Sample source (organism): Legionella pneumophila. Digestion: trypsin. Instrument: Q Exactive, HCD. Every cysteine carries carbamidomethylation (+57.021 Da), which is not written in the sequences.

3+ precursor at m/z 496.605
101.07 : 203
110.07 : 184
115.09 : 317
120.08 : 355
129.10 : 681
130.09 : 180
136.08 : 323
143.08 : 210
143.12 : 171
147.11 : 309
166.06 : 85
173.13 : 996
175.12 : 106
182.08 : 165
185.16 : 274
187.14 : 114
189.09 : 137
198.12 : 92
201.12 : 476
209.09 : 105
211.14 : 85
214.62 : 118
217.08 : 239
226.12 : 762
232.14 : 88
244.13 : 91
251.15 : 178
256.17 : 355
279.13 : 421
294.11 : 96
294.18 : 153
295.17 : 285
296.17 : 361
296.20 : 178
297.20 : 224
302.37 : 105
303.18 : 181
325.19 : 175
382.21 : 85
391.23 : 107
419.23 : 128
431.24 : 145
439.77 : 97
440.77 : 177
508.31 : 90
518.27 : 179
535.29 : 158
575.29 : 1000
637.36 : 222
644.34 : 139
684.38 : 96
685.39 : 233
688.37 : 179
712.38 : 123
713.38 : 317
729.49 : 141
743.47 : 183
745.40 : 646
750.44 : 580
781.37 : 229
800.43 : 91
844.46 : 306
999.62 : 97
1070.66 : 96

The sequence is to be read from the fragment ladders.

The 3+ precursor at m/z 496.605 corresponds to a neutral mass of 1486.793 Da.

y series, reading in from the C-terminus, initial value water plus a proton (19.018):
y1 175.12: +156.10 = R
y2 232.14: +57.02 = G
y3 303.18: +71.04 = A
y4 431.24: +128.06 = Q
y5 518.27: +87.03 = S
y6 575.29: +57.02 = G
y7 688.37: +113.08 = L/I
y8 745.40: +57.03 = G
y9 844.46: +99.06 = V
What remains between the final y ion and the whole peptide (MH+)? 643.34 = a gap, left open

From a start of one proton (1.007), the b ions read from the N-terminal end:
b2 143.08: +142.07 = maybe A + A
b3 256.17: +113.09 = L/I
b4 419.23: +163.06 = Y
b6 644.34: +225.11 = maybe P + Q; order not shown
b? 800.43: +156.09 = maybe R, or G + V; order not shown

That gives (142.07 Da)LY(225.11 Da)VGLGSQAGR; these steps do not settle the rest. Any L could be I.

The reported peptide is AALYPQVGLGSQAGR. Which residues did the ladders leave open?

The gap of 142.07 is AA, calculated 142.074.
The gap of 225.11 is PQ, calculated 225.111.
The whole peptide comes to 1486.789 Da, against 1486.793 measured.

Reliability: confident, 99%
Identified fragments: 101.07 imm Q | 115.09 a2 | 136.08 imm Y | 143.08 b2 | 175.12 y1 | 232.14 y2 | 256.17 b3 | 303.18 y3 | 325.19 int PQV | 382.21 int PQVG | 391.23 a4 | 419.23 b4 | 431.24 y4 | 518.27 y5 | 535.29 y11++ | 575.29 y6 | 644.34 b6 | 688.37 y7 | 745.40 y8 | 800.43 b8 | 844.46 y9